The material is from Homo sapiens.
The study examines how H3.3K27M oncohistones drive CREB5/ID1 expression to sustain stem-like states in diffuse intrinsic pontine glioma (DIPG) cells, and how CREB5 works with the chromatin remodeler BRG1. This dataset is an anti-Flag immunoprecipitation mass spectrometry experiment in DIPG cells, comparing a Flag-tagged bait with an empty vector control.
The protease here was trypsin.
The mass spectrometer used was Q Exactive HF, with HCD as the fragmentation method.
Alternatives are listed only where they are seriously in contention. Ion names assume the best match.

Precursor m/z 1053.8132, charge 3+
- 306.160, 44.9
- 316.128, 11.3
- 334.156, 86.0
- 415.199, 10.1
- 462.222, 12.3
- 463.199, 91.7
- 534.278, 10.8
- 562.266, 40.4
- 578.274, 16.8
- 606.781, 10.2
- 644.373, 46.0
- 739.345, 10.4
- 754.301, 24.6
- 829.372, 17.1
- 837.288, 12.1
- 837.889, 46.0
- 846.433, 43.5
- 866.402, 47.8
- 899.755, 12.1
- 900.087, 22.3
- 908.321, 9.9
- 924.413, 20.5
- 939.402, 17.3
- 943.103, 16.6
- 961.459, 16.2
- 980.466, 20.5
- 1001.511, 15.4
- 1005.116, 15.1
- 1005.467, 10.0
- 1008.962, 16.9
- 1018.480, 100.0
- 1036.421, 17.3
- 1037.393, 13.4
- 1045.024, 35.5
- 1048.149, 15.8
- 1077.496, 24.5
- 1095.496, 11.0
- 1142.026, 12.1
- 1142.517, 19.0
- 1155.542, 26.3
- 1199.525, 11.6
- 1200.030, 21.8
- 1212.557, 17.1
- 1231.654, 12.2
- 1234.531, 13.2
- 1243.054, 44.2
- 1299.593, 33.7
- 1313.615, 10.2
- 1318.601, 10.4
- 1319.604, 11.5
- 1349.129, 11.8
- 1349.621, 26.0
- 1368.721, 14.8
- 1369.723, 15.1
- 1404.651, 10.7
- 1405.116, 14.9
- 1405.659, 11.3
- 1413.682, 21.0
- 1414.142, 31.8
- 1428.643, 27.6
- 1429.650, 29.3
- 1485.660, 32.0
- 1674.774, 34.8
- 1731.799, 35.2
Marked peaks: 644.373 -> y5+; 846.433 -> y7+ +SD; 961.459 -> y8+ +D; 1018.480 -> y9+ +G; 1155.542 -> y10+ +H; 578.274 -> y10++; 1318.601 -> y11+ +Y; 1674.774 -> y15+; 837.889 -> y15++; 980.466 -> y17++ +ID[Carbamidomethyl]; 1008.962 -> y18++ +G; 1077.496 -> y19++ +H; 1142.026 -> y20++ +E; 1199.525 -> y21++ +D; 1243.054 -> y22++ +S; 1299.593 -> y23++ +I; 1349.129 -> y24++ +V; 899.755 -> y24+++; 334.156 -> b2+ +FW; 463.199 -> b3+ +E; 562.266 -> b4+ +V; 1313.615 -> b11+; 1485.660 -> b12+ +D[Carbamidomethyl]; 829.372 -> y15-NH3++; 1234.531 -> y22-NH3++; 1404.651 -> y25-H2O++; 306.160 -> a2+; 1048.149 -> parent-NH3+++; 316.128 -> int(WE); 415.199 -> int(WEV); 900.087 -> y24+++ M+1; 1200.030 -> y21++ M+1; 1319.604 -> y11+ M+1; 1349.621 -> y24++ M+1
Shortlist: {"FWEVISDEHGID[Carbamidomethyl]PTGTYHGDSDLQLDR": "20%", "FWEVISDEHGIDPTGTYH[Carbamidomethyl]GDSDLQLDR": "10%"}
The peaks do not settle the modification site.
Measured neutral mass: 3158.418 Da